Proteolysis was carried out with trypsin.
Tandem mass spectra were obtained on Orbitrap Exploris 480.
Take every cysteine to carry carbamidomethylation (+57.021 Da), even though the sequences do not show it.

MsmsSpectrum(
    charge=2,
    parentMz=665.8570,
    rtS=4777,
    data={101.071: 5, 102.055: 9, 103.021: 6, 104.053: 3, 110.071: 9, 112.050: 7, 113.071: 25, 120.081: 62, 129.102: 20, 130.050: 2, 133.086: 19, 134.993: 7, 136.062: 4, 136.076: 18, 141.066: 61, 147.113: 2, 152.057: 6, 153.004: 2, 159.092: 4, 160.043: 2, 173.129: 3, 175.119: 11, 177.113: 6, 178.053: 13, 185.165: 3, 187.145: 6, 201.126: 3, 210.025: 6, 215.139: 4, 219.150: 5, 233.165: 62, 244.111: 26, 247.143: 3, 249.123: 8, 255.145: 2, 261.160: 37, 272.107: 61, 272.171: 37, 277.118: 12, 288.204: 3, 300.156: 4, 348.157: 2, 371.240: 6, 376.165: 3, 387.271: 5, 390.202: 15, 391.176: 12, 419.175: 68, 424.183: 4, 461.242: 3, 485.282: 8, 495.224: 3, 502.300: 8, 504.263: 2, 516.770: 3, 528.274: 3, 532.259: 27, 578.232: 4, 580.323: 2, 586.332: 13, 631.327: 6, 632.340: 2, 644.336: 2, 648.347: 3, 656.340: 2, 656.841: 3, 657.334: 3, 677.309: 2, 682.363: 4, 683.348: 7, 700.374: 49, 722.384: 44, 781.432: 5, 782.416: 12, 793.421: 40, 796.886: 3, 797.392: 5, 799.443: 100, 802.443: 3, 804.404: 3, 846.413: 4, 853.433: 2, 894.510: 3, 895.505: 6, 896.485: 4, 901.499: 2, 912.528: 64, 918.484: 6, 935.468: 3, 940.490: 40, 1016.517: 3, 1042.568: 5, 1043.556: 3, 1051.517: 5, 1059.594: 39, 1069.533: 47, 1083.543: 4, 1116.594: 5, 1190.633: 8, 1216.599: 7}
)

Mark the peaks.
175.119 y1+ +R, 272.171 y2+ +P, 371.240 y3+ +V, 485.282 y4+ +N, 586.332 y5+ +T, 700.374 y6+ +N, 799.443 y7+ +V, 912.528 y8+ +I, 1059.594 y9+ +F, 1190.633 y10+ +M, 141.066 b1+ +[+43.0058]-P, 272.107 b2+ +M, 419.175 b3+ +F, 532.259 b4+ +I, 631.327 b5+ +V, 846.413 b7+ +NT, 255.145 y2-NH3+, 682.363 y6-H2O+, 683.348 y6-NH3+, 781.432 y7-H2O+, 782.416 y7-NH3+, 894.510 y8-H2O+, 895.505 y8-NH3+, 1042.568 y9-NH3+, 113.071 a1+, 244.111 a2+, 391.176 a3+, 504.263 a4+, 656.841 p-H2O++, 657.334 p-NH3++, 233.165 int FI-CO, 261.160 int FI, 104.053 immonium M, 120.081 immonium F

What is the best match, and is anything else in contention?
[+43.0058]-PMFIVNTNVPR, strong, 90%

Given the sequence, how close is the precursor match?
The computed m/z is 665.8504; the error is therefore +9.8 ppm.

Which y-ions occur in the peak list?
y1, y2, y3, y4, y5, y6, y7, y8, y9 and y10.

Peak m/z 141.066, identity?
The annotation at m/z 141.066 is b1+, which stands for the first residue (P), charge 1+.